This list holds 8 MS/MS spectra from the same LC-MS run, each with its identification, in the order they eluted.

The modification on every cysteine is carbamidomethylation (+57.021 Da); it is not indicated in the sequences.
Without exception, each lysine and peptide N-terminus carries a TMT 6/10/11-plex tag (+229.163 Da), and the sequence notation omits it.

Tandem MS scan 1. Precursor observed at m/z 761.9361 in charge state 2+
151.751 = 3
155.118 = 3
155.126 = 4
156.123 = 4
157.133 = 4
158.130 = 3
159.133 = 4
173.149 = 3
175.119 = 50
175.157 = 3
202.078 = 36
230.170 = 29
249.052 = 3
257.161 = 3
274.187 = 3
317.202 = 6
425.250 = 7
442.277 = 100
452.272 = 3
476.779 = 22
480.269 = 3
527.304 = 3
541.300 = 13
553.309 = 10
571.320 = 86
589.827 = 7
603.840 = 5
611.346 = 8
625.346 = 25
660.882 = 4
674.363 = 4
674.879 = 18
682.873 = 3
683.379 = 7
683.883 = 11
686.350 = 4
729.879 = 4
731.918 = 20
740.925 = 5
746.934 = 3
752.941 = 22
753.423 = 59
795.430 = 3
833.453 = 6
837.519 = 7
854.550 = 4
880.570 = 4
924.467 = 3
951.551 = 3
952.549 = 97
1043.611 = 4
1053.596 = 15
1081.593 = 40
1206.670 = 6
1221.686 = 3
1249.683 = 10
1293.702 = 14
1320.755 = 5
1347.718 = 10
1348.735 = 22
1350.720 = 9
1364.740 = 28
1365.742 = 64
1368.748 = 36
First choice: SYKDEPAVR - secure, 99%
Elemental formula: C62[13C]8H113N15[15N]2O20 | Precursor mass error: +1.3 ppm | Intensity explained: 63%
Annotation: 175.119 -> y1, 274.187 -> y2, 442.277 -> y4, 571.320 -> y5, 686.350 -> y6, 1043.611 -> y7, 1206.670 -> y8, 603.840 -> y8^2+, 317.202 -> b1, 480.269 -> b2, 837.519 -> b3, 952.549 -> b4, 476.779 -> b4^2+, 1081.593 -> b5, 541.300 -> b5^2+, 589.827 -> b6^2+, 1249.683 -> b7, 625.346 -> b7^2+, 674.879 -> b8^2+, 257.161 -> y2-NH3, 425.250 -> y4-NH3, 553.309 -> y5-H2O, 452.272 -> a2, 1053.596 -> a5, 1221.686 -> a7, 753.423 -> p-NH3^2+, 230.170 -> tag ion

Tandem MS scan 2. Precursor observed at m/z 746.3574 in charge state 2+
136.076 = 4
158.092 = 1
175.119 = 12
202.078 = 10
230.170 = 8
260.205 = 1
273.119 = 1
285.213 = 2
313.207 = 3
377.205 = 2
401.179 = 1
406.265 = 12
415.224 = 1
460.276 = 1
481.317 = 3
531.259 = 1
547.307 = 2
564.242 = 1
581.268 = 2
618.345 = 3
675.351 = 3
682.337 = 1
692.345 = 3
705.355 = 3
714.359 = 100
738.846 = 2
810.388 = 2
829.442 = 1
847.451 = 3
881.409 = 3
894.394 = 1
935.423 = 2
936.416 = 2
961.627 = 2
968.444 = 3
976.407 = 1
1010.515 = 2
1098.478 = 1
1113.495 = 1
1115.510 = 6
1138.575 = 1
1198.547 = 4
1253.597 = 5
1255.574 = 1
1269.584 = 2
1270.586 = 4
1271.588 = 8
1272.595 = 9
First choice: M[+15.9949]FSAQTYQDR - secure, 99%
Elemental formula: C61[13C]4H99N16[15N]O21S | Precursor mass error: -1.6 ppm | Intensity explained: 66%
Annotation: 175.119 -> y1, 581.268 -> y4, 881.409 -> y7, 968.444 -> y8, 1115.510 -> y9, 377.205 -> b1, 682.337 -> b4, 158.092 -> y1-NH3, 273.119 -> y2-NH3, 401.179 -> y3-NH3, 564.242 -> y4-NH3, 1098.478 -> y9-NH3, 460.276 -> b2-CH4SO, 547.307 -> b3-CH4SO, 618.345 -> b4-CH4SO, 847.451 -> b6-CH4SO, 1010.515 -> b7-CH4SO, 1138.575 -> b8-CH4SO, 1253.597 -> b9-CH4SO, 714.359 -> p-CH4SO^2+, 136.076 -> immonium Y, 230.170 -> tag ion

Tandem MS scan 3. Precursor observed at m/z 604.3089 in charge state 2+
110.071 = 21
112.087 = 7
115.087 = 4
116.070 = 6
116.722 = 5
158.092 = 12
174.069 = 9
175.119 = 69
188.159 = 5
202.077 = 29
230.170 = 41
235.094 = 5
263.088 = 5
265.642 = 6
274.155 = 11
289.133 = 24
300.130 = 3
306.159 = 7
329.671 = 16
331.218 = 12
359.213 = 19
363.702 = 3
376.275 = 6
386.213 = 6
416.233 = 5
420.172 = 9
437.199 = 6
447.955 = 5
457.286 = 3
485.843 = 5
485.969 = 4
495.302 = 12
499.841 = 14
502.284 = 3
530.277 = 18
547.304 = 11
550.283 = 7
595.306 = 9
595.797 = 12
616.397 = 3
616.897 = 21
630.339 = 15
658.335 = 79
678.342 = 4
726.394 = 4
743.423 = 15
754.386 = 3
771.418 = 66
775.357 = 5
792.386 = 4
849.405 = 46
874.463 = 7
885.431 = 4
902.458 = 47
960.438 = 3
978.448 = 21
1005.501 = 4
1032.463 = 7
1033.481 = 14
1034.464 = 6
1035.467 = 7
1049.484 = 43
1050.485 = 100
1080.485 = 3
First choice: EGNQLMMR - secure, 99%
Elemental formula: C46[13C]4H87N14[15N]O15S2 | Precursor mass error: -1.6 ppm | Intensity explained: 58%
Annotation: 175.119 -> y1, 306.159 -> y2, 437.199 -> y3, 550.283 -> y4, 678.342 -> y5, 792.386 -> y6, 849.405 -> y7, 359.213 -> b1, 416.233 -> b2, 530.277 -> b3, 658.335 -> b4, 771.418 -> b5, 902.458 -> b6, 158.092 -> y1-NH3, 289.133 -> y2-NH3, 420.172 -> y3-NH3, 775.357 -> y6-NH3, 754.386 -> b5-NH3, 885.431 -> b6-NH3, 331.218 -> a1, 502.284 -> a3, 630.339 -> a4, 743.423 -> a5, 874.463 -> a6, 595.306 -> p-H2O^2+, 595.797 -> p-NH3^2+, 235.094 -> int MM-CO, 263.088 -> int MM, 300.130 -> int GNQ, 112.087 -> immonium R-NH3, 230.170 -> tag ion

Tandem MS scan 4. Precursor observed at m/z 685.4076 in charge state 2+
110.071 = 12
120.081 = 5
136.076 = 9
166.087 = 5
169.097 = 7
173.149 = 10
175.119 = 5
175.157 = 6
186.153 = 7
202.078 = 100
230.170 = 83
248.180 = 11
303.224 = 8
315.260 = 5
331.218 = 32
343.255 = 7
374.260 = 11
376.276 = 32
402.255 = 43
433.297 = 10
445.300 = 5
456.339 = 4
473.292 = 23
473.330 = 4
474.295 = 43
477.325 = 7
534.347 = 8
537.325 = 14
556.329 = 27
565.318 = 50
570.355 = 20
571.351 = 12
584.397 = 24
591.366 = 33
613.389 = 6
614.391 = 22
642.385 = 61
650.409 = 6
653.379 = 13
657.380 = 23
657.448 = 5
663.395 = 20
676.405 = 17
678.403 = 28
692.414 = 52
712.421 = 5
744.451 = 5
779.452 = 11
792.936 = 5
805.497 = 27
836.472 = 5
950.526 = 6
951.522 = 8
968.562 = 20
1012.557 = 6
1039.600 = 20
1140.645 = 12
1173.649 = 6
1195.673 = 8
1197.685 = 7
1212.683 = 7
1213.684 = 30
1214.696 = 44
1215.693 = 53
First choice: TAYITGGTK - secure, 99%
Elemental formula: C56[13C]8H106N12[15N]2O18 | Precursor mass error: -0.9 ppm | Intensity explained: 42%
Annotation: 376.276 -> y1, 477.325 -> y2, 534.347 -> y3, 591.366 -> y4, 692.414 -> y5, 805.497 -> y6, 968.562 -> y7, 1039.600 -> y8, 331.218 -> b1, 402.255 -> b2, 565.318 -> b3, 678.403 -> b4, 779.452 -> b5, 836.472 -> b6, 303.224 -> a1, 374.260 -> a2, 537.325 -> a3, 650.409 -> a4, 676.405 -> p-H2O^2+, 136.076 -> immonium Y, 230.170 -> tag ion

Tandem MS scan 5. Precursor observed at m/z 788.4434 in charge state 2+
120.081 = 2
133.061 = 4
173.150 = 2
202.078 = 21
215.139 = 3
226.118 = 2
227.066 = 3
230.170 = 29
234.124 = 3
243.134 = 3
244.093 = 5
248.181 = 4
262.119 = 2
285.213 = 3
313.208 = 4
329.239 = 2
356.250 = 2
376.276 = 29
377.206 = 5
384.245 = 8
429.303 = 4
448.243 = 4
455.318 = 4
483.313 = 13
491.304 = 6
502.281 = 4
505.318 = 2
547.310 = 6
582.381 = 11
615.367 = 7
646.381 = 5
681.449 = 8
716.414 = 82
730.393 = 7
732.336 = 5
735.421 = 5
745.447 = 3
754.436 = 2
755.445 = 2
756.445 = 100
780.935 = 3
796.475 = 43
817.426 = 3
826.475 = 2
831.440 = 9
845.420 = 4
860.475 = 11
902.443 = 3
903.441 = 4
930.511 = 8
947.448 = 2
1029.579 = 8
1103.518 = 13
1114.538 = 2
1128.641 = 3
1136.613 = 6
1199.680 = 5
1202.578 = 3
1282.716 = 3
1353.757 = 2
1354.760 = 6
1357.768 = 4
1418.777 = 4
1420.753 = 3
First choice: M[+15.9949]AVVVDPQDK - secure, 99%
Elemental formula: C63[13C]8H120N14[15N]2O21S | Precursor mass error: -1.3 ppm | Intensity explained: 71%
Annotation: 376.276 -> y1, 491.304 -> y2, 716.414 -> y4, 831.440 -> y5, 930.511 -> y6, 1029.579 -> y7, 1128.641 -> y8, 1199.680 -> y9, 377.206 -> b1, 448.243 -> b2, 547.310 -> b3, 646.381 -> b4, 745.447 -> b5, 860.475 -> b6, 384.245 -> b2-CH4SO, 483.313 -> b3-CH4SO, 582.381 -> b4-CH4SO, 681.449 -> b5-CH4SO, 796.475 -> b6-CH4SO, 1136.613 -> b9-CH4SO, 756.445 -> p-CH4SO^2+, 230.170 -> tag ion

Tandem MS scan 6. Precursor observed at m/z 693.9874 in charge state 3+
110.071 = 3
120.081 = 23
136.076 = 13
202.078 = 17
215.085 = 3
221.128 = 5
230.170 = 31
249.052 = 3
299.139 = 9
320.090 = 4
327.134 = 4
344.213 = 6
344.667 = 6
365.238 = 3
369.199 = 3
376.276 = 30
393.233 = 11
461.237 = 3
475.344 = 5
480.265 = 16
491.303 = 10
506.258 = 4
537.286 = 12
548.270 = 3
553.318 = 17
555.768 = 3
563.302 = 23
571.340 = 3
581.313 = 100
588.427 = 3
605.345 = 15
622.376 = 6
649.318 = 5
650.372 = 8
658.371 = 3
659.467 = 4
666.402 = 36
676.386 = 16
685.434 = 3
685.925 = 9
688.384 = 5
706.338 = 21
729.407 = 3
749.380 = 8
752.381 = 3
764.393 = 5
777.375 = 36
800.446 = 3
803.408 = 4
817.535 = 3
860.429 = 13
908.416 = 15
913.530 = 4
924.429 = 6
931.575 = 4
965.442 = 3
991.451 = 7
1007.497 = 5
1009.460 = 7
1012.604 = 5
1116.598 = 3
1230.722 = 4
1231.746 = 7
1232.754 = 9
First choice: ACSTGAMTFGDM[+15.9949]NDK - secure, 99%
Elemental formula: C79[13C]8H140N20[15N]2O30S3 | Precursor mass error: -3.5 ppm | Intensity explained: 38%
Annotation: 376.276 -> y1, 491.303 -> y2, 605.345 -> y3, 752.381 -> y4, 924.429 -> y6, 461.237 -> b2, 548.270 -> b3, 649.318 -> b4, 706.338 -> b5, 777.375 -> b6, 908.416 -> b7, 1009.460 -> b8, 688.384 -> y4-CH4SO, 803.408 -> y5-CH4SO, 860.429 -> y6-CH4SO, 1007.497 -> y7-CH4SO, 991.451 -> b8-H2O, 749.380 -> a6, 320.090 -> int GDM[+15.9949], 120.081 -> immonium F, 230.170 -> tag ion

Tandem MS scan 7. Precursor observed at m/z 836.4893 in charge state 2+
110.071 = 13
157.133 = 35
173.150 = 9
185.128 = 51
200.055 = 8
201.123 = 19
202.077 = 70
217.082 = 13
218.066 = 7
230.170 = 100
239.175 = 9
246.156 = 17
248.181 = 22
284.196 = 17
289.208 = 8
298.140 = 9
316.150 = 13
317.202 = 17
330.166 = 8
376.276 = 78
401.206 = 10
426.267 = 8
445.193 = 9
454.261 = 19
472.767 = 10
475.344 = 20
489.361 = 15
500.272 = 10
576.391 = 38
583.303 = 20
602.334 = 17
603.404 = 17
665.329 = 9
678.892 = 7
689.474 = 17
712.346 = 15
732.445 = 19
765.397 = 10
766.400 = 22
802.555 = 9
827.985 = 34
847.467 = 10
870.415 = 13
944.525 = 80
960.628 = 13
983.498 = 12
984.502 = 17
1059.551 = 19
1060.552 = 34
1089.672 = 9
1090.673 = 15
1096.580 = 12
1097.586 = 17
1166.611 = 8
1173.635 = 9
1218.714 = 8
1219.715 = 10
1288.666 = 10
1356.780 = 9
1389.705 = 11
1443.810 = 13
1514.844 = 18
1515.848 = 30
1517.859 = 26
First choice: SHEEGTLISLK - secure, 99%
Elemental formula: C68[13C]8H128N16[15N]2O23 | Precursor mass error: +1.9 ppm | Intensity explained: 34%
Annotation: 376.276 -> y1, 489.361 -> y2, 576.391 -> y3, 689.474 -> y4, 802.555 -> y5, 960.628 -> y7, 1089.672 -> y8, 1218.714 -> y9, 317.202 -> b1, 454.261 -> b2, 583.303 -> b3, 712.346 -> b4, 870.415 -> b6, 983.498 -> b7, 1096.580 -> b8, 289.208 -> a1, 426.267 -> a2, 110.071 -> immonium H, 230.170 -> tag ion, 1219.715 -> y9 isotope

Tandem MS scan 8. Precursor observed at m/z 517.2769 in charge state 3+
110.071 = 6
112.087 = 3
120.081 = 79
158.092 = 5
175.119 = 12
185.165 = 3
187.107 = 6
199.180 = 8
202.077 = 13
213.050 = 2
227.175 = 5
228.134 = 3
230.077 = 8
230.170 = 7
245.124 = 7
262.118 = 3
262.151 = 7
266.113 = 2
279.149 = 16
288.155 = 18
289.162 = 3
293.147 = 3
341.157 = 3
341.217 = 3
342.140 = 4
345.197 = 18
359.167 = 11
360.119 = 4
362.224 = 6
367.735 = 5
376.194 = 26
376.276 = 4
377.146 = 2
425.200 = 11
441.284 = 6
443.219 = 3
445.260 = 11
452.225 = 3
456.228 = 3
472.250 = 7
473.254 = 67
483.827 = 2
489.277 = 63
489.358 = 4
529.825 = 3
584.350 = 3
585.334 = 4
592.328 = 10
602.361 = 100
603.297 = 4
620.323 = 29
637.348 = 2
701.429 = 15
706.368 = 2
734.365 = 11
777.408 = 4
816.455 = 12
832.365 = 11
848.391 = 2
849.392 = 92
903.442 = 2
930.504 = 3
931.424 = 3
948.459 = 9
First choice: DQFNDVLLNSR - secure, 99%
Elemental formula: C64[13C]4H109N18[15N]O22 | Precursor mass error: -0.7 ppm | Intensity explained: 82%
Annotation: 175.119 -> y1, 262.151 -> y2, 376.194 -> y3, 489.277 -> y4, 602.361 -> y5, 701.429 -> y6, 816.455 -> y7, 930.504 -> y8, 345.197 -> b1, 473.254 -> b2, 620.323 -> b3, 734.365 -> b4, 849.392 -> b5, 948.459 -> b6, 158.092 -> y1-NH3, 245.124 -> y2-NH3, 359.167 -> y3-NH3, 472.250 -> y4-NH3, 584.350 -> y5-H2O, 585.334 -> y5-NH3, 456.228 -> b2-NH3, 603.297 -> b3-NH3, 832.365 -> b5-NH3, 445.260 -> a2, 592.328 -> a3, 706.368 -> a4, 199.180 -> int LL-CO, 227.175 -> int LL, 228.134 -> int LN, 230.077 -> int ND, 262.118 -> int FN, 341.217 -> int LLN, 377.146 -> int FND, 112.087 -> immonium R-NH3, 120.081 -> immonium F, 230.170 -> tag ion

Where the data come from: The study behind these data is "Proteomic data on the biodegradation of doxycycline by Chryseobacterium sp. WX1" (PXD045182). The sample derives from Chryseobacterium sp. P567. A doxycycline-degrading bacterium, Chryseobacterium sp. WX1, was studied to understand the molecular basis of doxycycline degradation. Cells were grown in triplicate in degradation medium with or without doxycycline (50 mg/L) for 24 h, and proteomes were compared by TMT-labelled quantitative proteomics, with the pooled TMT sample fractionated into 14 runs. Experimental condition: strain: WX1; material: cells; time: 24 h; medium: doxycycline degradation medium. Protease used: trypsin. The spectra come from Orbitrap Exploris 480, and fragmentation was by HCD.